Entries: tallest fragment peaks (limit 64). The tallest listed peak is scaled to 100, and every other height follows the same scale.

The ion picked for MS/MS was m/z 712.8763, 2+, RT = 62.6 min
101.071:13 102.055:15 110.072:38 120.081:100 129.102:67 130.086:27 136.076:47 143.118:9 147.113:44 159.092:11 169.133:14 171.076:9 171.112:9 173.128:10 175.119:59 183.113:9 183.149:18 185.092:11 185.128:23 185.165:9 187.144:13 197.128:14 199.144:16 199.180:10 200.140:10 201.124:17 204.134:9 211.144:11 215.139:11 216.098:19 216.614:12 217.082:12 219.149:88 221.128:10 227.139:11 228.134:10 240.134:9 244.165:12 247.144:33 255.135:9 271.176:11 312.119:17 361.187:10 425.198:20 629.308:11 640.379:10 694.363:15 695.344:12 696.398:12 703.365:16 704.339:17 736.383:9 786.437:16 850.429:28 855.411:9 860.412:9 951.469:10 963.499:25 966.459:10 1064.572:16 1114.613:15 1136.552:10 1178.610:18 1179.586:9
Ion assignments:
y1 +K 147.113
y6 736.383
y7 +N 850.429
y9 +TL 1064.572
y10 +N 1178.610
b2 +FV 247.144
b3 +N 361.187
y1-H2O 129.102
y1-NH3 130.086
y7-CH4SO 786.437
y10-CH4SO 1114.613
a2 219.149
imm. E 102.055
imm. F 120.081
Likeliest peptide: FVNTLNEM(+15.99)VTIK
P(correct): 90%
Formula: C63H105N15O20S | Calculated monoisotopic mass: 1423.7381 Da | Share of listed intensity explained: 40% | Bonds covered: 5 of 11 | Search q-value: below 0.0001 | Neutral mass: 1423.738 Da | Stretches of unproven order: F1-V2, T4-L5, E7-I11

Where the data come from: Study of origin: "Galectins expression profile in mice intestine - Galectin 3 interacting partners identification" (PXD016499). The sample analysed here came from Mus musculus. Sample conditions: strain: C57BL/6; material: jejunum enterocytes. Enzymatic digestion was performed using trypsin. Acquired with HCD fragmentation.